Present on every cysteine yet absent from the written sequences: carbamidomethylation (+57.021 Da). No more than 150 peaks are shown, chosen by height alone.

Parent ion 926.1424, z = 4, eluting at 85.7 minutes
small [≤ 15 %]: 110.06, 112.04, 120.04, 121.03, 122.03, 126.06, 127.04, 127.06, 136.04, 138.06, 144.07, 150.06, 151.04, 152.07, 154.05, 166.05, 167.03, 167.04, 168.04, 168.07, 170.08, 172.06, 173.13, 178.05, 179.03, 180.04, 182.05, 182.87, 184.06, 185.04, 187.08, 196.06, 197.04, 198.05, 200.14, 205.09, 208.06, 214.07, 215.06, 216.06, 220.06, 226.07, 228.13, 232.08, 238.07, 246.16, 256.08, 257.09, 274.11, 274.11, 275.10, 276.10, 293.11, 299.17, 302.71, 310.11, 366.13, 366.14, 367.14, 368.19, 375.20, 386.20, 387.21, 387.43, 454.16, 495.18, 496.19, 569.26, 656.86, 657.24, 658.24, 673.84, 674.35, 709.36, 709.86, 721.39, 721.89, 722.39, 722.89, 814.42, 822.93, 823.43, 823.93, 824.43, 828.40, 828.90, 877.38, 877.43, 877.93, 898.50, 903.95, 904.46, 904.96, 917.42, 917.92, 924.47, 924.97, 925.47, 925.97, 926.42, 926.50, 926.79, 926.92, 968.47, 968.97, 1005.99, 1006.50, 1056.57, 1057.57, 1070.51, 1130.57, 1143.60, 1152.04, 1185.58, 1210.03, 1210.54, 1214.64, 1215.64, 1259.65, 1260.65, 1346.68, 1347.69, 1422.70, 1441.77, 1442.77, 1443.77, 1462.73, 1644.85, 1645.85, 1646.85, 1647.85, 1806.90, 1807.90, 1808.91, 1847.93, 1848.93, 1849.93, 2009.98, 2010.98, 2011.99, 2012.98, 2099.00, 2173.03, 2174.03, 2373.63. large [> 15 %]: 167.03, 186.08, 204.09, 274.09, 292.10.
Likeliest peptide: unknown

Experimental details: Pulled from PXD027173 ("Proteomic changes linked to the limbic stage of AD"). Derived from Homo sapiens. Sample conditions: material: brain tissue, hippocampal formation; clinical group: Alzheimer's disease (Braak stage III-IV); extract: Fe(III)-IMAC phosphopeptide enrichment. The protease used was trypsin. The measurements used Q Exactive HF as the mass spectrometer and HCD for fragmentation.